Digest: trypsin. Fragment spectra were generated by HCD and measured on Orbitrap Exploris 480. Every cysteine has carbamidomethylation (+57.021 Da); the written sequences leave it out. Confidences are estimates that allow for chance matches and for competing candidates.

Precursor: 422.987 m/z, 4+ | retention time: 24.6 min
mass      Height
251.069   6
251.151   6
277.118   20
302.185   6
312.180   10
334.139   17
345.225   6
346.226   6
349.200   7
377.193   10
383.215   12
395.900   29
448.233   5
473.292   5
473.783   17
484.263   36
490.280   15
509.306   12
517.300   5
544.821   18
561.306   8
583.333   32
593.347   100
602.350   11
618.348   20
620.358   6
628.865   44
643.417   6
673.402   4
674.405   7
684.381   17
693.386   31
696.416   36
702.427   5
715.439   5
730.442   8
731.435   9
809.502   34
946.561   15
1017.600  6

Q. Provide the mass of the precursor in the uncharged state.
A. Taking the proton mass 1.00728 off the m/z and then multiplying by 4 gives 1687.919 Da.

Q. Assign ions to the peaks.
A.
- y2, 312.18
- y3, 383.22
- y4, 484.26
- y5, 583.33
- y6, 696.42
- y7, 809.50
- y8, 946.56
- y8²⁺, 473.78
- y9, 1017.60
- y9²⁺, 509.31
- y10²⁺, 544.82
- y11²⁺, 593.35
- y11³⁺, 395.90
- y12²⁺, 628.87
- y13²⁺, 693.39
- y12-NH3²⁺, 620.36
- y13-H2O²⁺, 684.38
- internal-HL, 251.15
- internal-FE, 277.12
- internal-GFE, 334.14
- internal-PAAH, 377.19
- internal-PAAHL, 490.28

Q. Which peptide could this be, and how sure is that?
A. VGFEAPAAHLLVTAHR
Reliability: 0.99

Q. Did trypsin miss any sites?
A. There are none.

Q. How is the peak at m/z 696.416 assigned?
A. The peak at m/z 696.416 is the ion y6, which here means the last 6 residues (LVTAHR), charge 1+.

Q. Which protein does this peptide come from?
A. argininosuccinate synthase (argG, Q1D261), residues 269 to 284.